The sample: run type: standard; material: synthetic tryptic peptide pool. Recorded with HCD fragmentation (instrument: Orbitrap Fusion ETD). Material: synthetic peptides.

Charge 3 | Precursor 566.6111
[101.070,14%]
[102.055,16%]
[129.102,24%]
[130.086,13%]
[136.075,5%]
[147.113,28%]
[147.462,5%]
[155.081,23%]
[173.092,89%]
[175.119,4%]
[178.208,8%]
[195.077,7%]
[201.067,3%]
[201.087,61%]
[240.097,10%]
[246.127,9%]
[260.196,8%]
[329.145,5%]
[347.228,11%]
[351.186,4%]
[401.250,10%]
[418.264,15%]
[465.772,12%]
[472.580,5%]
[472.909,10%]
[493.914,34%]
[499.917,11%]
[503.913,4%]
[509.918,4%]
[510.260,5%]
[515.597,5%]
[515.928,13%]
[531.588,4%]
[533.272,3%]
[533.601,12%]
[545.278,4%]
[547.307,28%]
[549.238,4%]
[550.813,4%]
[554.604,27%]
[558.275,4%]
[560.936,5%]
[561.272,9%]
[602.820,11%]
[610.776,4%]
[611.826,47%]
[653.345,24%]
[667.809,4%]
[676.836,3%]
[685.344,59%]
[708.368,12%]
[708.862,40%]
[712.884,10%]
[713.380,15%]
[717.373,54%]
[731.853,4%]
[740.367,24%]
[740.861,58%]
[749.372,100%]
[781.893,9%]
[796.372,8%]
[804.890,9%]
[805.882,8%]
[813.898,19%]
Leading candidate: AEQM(+15.99)EYERQVASLK (0.99)
Molecular formula: C71H116N20O26S
Mass error: +1.4 ppm
Interpreted peaks:
[101.070,14%] "imm. Q"
[102.055,16%] "imm. E"
[129.102,24%] "y1-H2O"
[130.086,13%] "y1-NH3"
[136.075,5%] "imm. Y"
[147.113,28%] "y1"
[147.462,5%] "?"
[155.081,23%] "?"
[173.092,89%] "a2"
[175.119,4%] "?"
[178.208,8%] "?"
[195.077,7%] "?"
[201.067,3%] "?"
[201.087,61%] "b2"
[240.097,10%] "?"
[246.127,9%] "?"
[260.196,8%] "y2"
[329.145,5%] "b3"
[347.228,11%] "y3"
[351.186,4%] "?"
[401.250,10%] "y7^2"
[418.264,15%] "y4"
[465.772,12%] "y8^2"
[472.580,5%] "?"
[472.909,10%] "?"
[493.914,34%] "?"
[499.917,11%] "y12^3"
[503.913,4%] "?"
[509.918,4%] "?"
[510.260,5%] "?"
[515.597,5%] "?"
[515.928,13%] "?"
[531.588,4%] "?"
[533.272,3%] "?"
[533.601,12%] "?"
[545.278,4%] "prec-CH4SO^3"
[547.307,28%] "y9^2"
[549.238,4%] "?"
[550.813,4%] "?"
[554.604,27%] "?"
[558.275,4%] "?"
[560.936,5%] "prec-NH3^3"
[561.272,9%] "prec-NH3^3 iso1"
[602.820,11%] "y10-H2O^2"
[610.776,4%] "?"
[611.826,47%] "y10^2"
[653.345,24%] "y11-CH4SO^2"
[667.809,4%] "?"
[676.836,3%] "y11-NH3^2"
[685.344,59%] "y11^2"
[708.368,12%] "?"
[708.862,40%] "?"
[712.884,10%] "?"
[713.380,15%] "?"
[717.373,54%] "y12-CH4SO^2"
[731.853,4%] "?"
[740.367,24%] "y12-H2O^2"
[740.861,58%] "y12-NH3^2"
[749.372,100%] "y12^2"
[781.893,9%] "y13-CH4SO^2"
[796.372,8%] "?"
[804.890,9%] "y13-H2O^2"
[805.882,8%] "?"
[813.898,19%] "y13^2"